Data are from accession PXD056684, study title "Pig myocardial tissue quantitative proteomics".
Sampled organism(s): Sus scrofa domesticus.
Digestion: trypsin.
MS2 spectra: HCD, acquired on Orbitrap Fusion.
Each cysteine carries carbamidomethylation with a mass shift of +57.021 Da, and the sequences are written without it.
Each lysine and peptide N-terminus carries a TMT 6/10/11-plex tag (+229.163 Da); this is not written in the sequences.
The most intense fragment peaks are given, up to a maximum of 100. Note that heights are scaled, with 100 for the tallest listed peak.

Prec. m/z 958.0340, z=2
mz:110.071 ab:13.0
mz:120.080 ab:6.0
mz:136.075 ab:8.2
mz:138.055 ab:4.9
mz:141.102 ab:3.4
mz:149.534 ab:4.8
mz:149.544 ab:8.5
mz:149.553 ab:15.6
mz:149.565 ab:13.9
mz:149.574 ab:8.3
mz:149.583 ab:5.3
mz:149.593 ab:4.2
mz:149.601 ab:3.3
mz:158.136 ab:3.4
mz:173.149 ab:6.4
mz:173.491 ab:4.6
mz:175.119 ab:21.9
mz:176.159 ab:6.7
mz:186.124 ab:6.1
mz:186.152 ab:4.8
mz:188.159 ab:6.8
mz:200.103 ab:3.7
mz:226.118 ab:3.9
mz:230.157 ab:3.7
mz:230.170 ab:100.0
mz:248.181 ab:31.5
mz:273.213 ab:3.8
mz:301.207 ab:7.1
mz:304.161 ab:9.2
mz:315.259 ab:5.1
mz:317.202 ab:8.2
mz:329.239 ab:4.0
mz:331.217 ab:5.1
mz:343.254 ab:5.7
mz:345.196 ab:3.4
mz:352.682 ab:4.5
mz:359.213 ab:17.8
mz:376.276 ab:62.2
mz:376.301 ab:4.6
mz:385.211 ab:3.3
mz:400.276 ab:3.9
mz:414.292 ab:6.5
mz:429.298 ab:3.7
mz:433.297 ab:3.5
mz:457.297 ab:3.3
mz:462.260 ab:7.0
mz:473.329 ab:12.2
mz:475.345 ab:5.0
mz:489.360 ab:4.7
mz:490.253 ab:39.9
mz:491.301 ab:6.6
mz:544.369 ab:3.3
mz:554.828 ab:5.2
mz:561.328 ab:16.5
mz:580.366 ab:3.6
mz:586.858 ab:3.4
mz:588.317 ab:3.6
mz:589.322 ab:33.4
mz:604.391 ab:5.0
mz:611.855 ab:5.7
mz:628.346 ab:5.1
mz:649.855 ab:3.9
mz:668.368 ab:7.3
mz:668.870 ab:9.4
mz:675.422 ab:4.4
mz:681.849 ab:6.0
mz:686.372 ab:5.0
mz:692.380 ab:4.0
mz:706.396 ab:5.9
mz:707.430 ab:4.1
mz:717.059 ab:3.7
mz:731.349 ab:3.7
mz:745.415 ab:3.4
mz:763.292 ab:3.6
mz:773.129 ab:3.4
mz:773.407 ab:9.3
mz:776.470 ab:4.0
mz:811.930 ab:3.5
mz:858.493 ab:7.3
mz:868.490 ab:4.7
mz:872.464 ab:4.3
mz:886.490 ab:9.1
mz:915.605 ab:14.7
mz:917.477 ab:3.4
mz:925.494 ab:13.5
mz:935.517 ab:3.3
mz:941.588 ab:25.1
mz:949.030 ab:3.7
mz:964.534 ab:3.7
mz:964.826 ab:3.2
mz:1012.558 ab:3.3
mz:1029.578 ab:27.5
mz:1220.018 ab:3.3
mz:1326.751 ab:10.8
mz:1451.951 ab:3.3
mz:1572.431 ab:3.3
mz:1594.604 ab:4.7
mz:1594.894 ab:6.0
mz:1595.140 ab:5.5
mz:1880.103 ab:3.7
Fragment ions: cleaved tag = 230.170, a1 = 331.217, b1 = 359.213, y1 = 376.276, a2 = 462.260, b2 = 490.253, y2 = 491.301, a3 = 561.328, b3 = 589.322, y3 = 604.391, b4-18 = 668.368, y4 = 675.422, b4 = 686.372, a5 = 745.415, b5 = 773.407, a6 = 858.493, b6 = 886.490, precursor-18(2+) = 949.030, y7-17 = 1012.558, y7 = 1029.578, y10 = 1326.751
Putative peptide: EMVPSIPQEALDK (confidence 0.99)
Mods: only the fixed ones; Calculated mass: 1914.0538 Da; Precursor error: -0.2 ppm; Intensity explained: 44%; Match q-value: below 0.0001